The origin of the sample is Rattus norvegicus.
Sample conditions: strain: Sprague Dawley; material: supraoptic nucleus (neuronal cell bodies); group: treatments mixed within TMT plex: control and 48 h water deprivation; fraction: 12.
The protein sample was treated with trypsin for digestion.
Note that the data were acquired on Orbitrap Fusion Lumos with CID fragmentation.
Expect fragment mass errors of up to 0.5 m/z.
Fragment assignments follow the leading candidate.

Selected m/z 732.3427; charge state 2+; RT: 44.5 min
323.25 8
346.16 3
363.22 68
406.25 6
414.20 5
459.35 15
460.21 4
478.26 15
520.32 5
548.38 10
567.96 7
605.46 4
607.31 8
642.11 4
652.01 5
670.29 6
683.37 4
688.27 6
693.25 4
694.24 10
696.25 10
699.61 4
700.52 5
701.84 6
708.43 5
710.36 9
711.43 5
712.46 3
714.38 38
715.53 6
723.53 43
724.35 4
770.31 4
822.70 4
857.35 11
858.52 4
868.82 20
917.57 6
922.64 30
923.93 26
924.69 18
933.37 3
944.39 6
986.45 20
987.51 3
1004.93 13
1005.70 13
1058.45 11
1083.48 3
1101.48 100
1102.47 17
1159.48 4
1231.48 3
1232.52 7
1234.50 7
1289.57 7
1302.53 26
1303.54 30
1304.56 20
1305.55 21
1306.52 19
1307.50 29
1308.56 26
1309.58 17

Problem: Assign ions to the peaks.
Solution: {"y3 +MGR": 363.22, "y4 +D": 478.26, "y6 +YE": 770.31, "y7 +S": 857.35, "y8 +S": 944.39, "y9 +N": 1058.45, "b1 +(tmtpro)-T": 406.25, "b2 +N": 520.32, "b4 +SS": 694.24, "b6 +YE": 986.45, "b7 +D": 1101.48, "b8 +M": 1232.52, "b9 +G": 1289.57, "y3-NH3": 346.16, "b7-H2O": 1083.48, "parent-H2O 2+": 723.53, "y7 isotope": 858.52, "b6 isotope": 987.51, "b7 isotope": 1102.47}

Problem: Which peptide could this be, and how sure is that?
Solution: (tmtpro)-TNSSYEDMGR
How sure: high, 99%

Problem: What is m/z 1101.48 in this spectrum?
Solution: What appears at m/z 1101.48 is b7, namely the first 7 residues (TNSSYED), charge 1+.

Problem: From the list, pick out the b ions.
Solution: b1, b2, b4, b6, b7, b8 and b9.